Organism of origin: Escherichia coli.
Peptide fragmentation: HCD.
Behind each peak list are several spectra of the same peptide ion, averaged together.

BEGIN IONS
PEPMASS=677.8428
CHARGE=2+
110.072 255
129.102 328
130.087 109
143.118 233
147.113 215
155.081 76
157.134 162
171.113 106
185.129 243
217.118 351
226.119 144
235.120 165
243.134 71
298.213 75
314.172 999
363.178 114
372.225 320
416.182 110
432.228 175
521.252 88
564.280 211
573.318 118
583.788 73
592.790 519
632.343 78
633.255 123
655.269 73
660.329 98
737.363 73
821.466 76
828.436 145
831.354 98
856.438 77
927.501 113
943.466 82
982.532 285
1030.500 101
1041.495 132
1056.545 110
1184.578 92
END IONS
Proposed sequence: GIGPSSSHTVGPMK
Certainty: 99%
Elemental formula: C57H95N17O19S
Share of listed intensity explained: 38%
Bond coverage: 8 of 13
Residues the ladder does not order: G1-I2, S7-H8, T9-V10, G11-M13
Labelled peaks:
mz,ion
110.07,Imm-H
129.10,y_1-H2O
130.09,y_1-NH3
143.12,a_2
147.11,y_1
171.11,b_2
432.23,y_4
564.28,y_11++
583.79,y_12-H2O++
592.79,y_12++
632.34,y_6
856.44,y_8
943.47,y_9
1030.50,y_10
1184.58,y_12